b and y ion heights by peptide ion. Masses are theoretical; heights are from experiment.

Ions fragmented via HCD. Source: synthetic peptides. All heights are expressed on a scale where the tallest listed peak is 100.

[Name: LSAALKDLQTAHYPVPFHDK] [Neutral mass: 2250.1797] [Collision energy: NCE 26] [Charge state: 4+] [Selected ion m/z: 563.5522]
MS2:
(147.113 3) = y_1+
(201.123 25) = b_2+
(262.140 3) = y_2+
(272.160 1) = b_3+
(322.164 12) = y_5++
(343.198 4) = b_4+
(399.199 4) = y_3+
(420.224 6) = y_7++
(471.589 6) = b_13+++
(501.756 4) = y_8++
(503.940 3) = b_14+++
(546.267 4) = y_4+
(569.314 6) = b_16+++
(570.285 4) = y_9++
(599.309 6) = y_15+++
(625.349 12) = b_12++
(637.004 8) = y_16+++
(643.320 50) = y_5+
(656.328 7) = y_11++
(660.683 19) = y_17+++
(684.362 90) = y_18+++
(699.404 3) = b_7+
(702.365 3) = b_19+++
(706.880 25) = b_13++
(713.372 100) = y_19+++
(720.357 3) = y_12++
(755.407 3) = b_14++
(776.899 3) = y_13++
(804.941 11) = b_15++
(834.412 8) = y_14++
(839.441 29) = y_7+
(898.460 6) = y_15++
(1002.504 4) = y_8+

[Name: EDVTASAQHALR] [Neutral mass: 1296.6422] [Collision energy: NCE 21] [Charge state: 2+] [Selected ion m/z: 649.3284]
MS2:
(175.119 19) = y_1+
(245.077 35) = b_2+
(288.203 14) = y_2+
(344.145 30) = b_3+
(359.240 18) = y_3+
(427.236 8) = y_8++
(445.193 22) = b_4+
(477.759 62) = y_9++
(496.299 27) = y_4+
(516.230 19) = b_5+
(527.294 94) = y_10++
(584.807 22) = y_11++
(603.262 10) = b_6+
(624.358 29) = y_5+
(674.299 5) = b_7+
(695.395 39) = y_6+
(782.427 100) = y_7+
(802.358 6) = b_8+
(853.464 64) = y_8+
(939.417 12) = b_9+
(954.512 70) = y_9+
(1010.454 7) = b_10+
(1053.580 6) = y_10+
(1123.538 16) = b_11+

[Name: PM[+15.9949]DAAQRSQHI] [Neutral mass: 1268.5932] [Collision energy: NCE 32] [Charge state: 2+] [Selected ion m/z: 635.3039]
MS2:
(245.095 43) = b_2+
(269.161 72) = y_2+
(360.122 41) = b_3+
(397.219 4) = y_3+
(431.159 15) = b_4+
(437.198 3) = b_8++
(455.746 15) = y_8++
(484.251 10) = y_4+
(501.227 19) = b_9++
(502.197 5) = b_5+
(513.260 13) = y_9++
(569.757 79) = b_10++
(586.777 38) = y_10++
(640.353 14) = y_5+
(768.411 30) = y_6+
(786.356 7) = b_7+
(839.448 48) = y_7+
(873.388 6) = b_8+
(910.485 62) = y_8+
(1001.447 60) = b_9+
(1025.512 100) = y_9+
(1172.548 16) = y_10+

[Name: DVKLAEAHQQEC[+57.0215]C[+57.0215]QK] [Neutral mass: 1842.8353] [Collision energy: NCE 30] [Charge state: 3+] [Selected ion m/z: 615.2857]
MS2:
(147.113 6) = y_1+
(215.103 6) = b_2+
(275.171 2) = y_2+
(343.198 3) = b_3+
(432.732 5) = b_8++
(435.202 4) = y_3+
(456.282 9) = b_4+
(490.700 3) = y_7++
(496.762 5) = b_9++
(527.319 2) = b_5+
(559.229 14) = y_8++
(560.791 3) = b_10++
(594.748 21) = y_9++
(595.233 17) = y_4+
(625.312 3) = b_11++
(656.361 4) = b_6+
(659.269 10) = y_10++
(694.788 61) = y_11++
(705.328 3) = b_12++
(724.275 9) = y_5+
(727.398 3) = b_7+
(751.330 100) = y_12++
(815.377 47) = y_13++
(852.334 13) = y_6+
(864.457 4) = b_8+
(980.392 12) = y_7+
(1117.451 4) = y_8+
(1188.488 2) = y_9+

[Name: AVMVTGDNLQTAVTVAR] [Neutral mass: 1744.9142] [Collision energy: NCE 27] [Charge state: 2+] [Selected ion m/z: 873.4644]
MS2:
(171.113 24) = b_2+
(175.119 8) = y_1+
(246.156 17) = y_2+
(302.153 72) = b_3+
(345.224 9) = y_3+
(401.222 21) = b_4+
(446.272 41) = y_4+
(502.269 13) = b_5+
(545.341 17) = y_5+
(559.291 2) = b_6+
(616.378 15) = y_6+
(622.833 1) = y_12++
(673.357 13) = y_13++
(674.318 4) = b_7+
(717.425 33) = y_7+
(722.891 13) = y_14++
(788.412 11) = y_15++
(845.484 46) = y_8+
(901.445 9) = b_9+
(958.568 18) = y_9+
(1029.503 2) = b_10+
(1072.611 21) = y_10+
(1130.551 2) = b_11+
(1187.638 18) = y_11+
(1201.588 3) = b_12+
(1244.659 73) = y_12+
(1300.657 2) = b_13+
(1345.707 100) = y_13+
(1444.775 17) = y_14+
(1575.816 6) = y_15+

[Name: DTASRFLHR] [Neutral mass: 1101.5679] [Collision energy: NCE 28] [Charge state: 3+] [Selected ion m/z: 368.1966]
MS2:
(175.119 10) = y_1+
(217.082 4) = b_2+
(312.178 5) = y_2+
(364.719 1) = y_5++
(408.235 28) = y_6++
(425.262 2) = y_3+
(443.754 100) = y_7++
(494.278 12) = y_8++
(572.330 2) = y_4+

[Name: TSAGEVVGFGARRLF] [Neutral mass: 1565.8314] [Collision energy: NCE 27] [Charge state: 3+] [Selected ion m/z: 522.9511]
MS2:
(166.086 2) = y_1+
(189.087 14) = b_2+
(462.264 4) = y_8++
(511.798 10) = y_9++
(561.333 17) = y_10++
(625.854 10) = y_11++
(654.365 60) = y_12++
(689.883 100) = y_13++
(733.399 26) = y_14++

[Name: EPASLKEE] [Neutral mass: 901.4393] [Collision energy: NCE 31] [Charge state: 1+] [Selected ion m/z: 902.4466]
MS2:
(227.103 4) = b_2+
(277.103 3) = y_2+
(298.140 6) = b_3+
(385.172 17) = b_4+
(405.198 100) = y_3+
(498.256 27) = b_5+
(518.282 26) = y_4+
(605.314 29) = y_5+
(626.351 24) = b_6+
(676.351 10) = y_6+
(755.393 39) = b_7+
(773.404 36) = y_7+

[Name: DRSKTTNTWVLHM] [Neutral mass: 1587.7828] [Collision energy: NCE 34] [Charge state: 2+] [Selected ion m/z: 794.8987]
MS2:
(150.058 3) = y_1+
(272.135 4) = b_2+
(287.117 100) = y_2+
(359.167 1) = b_3+
(400.201 25) = y_3+
(452.728 2) = b_8++
(487.262 3) = b_4+
(499.270 6) = y_4+
(545.767 8) = b_9++
(588.310 5) = b_5+
(595.302 5) = b_10++
(651.844 3) = b_11++
(685.349 3) = y_5+
(689.358 2) = b_6+
(720.373 19) = b_12++
(737.385 8) = y_12++
(786.397 9) = y_6+
(803.401 5) = b_7+
(904.448 4) = b_8+
(1090.528 10) = b_9+
(1102.535 1) = y_9+
(1189.596 20) = b_10+
(1302.680 28) = b_11+

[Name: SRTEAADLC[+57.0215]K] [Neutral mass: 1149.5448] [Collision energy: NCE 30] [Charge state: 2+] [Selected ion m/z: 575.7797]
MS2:
(147.113 29) = y_1+
(244.140 3) = b_2+
(307.143 45) = y_2+
(366.170 7) = b_7++
(420.228 37) = y_3+
(422.712 5) = b_8++
(474.231 6) = b_4+
(535.254 5) = y_4+
(545.268 4) = b_5+
(606.292 3) = y_5+
(616.305 8) = b_6+
(677.329 5) = y_6+
(731.332 100) = b_7+
(806.371 3) = y_7+
(844.416 51) = b_8+
(907.419 8) = y_8+
(1004.447 25) = b_9+

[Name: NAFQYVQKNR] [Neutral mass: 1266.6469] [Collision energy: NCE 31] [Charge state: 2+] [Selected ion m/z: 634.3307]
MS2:
(175.119 10) = y_1+
(186.087 48) = b_2+
(289.162 15) = y_2+
(333.156 53) = b_3+
(404.227 4) = y_6++
(417.257 17) = y_3+
(461.214 12) = b_4+
(468.257 11) = y_7++
(541.791 92) = y_8++
(545.315 41) = y_4+
(577.309 35) = y_9++
(624.278 12) = b_5+
(644.384 53) = y_5+
(807.447 100) = y_6+
(935.506 80) = y_7+
(1082.574 43) = y_8+

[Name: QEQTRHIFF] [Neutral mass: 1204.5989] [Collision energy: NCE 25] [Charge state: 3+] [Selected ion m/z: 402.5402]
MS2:
(166.086 100) = y_1+
(313.155 34) = y_2+
(390.691 43) = b_6++
(410.727 6) = y_6++
(447.233 27) = b_7++
(474.756 6) = y_7++
(520.767 14) = b_8++
(539.277 12) = y_8++
(643.316 3) = b_5+
(780.375 30) = b_6+

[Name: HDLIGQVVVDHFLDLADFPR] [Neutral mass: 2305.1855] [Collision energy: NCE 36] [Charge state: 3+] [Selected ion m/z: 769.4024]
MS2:
(175.119 18) = y_1+
(240.134 2) = b_4++
(253.093 100) = b_2+
(272.172 16) = y_2+
(332.674 1) = b_6++
(366.177 36) = b_3+
(382.208 2) = b_7++
(419.240 93) = y_3+
(479.261 23) = b_4+
(534.267 7) = y_4+
(536.283 6) = b_5+
(605.304 14) = y_5+
(607.320 11) = b_11++
(615.817 6) = y_10++
(664.341 33) = b_6+
(673.330 2) = y_11++
(680.854 2) = b_12++
(718.388 54) = y_6+
(763.410 37) = b_7+
(772.399 5) = y_13++
(794.910 2) = b_14++
(821.933 2) = y_14++
(833.415 35) = y_7+
(862.478 14) = b_8+
(914.473 6) = y_16++
(946.499 51) = y_8+
(961.547 8) = b_9+
(971.015 2) = y_17++
(1076.573 22) = b_10+
(1093.568 43) = y_9+
(1230.627 27) = y_10+
(1345.654 22) = y_11+
(1444.722 16) = y_12+
(1543.790 9) = y_13+
(1642.859 2) = y_14+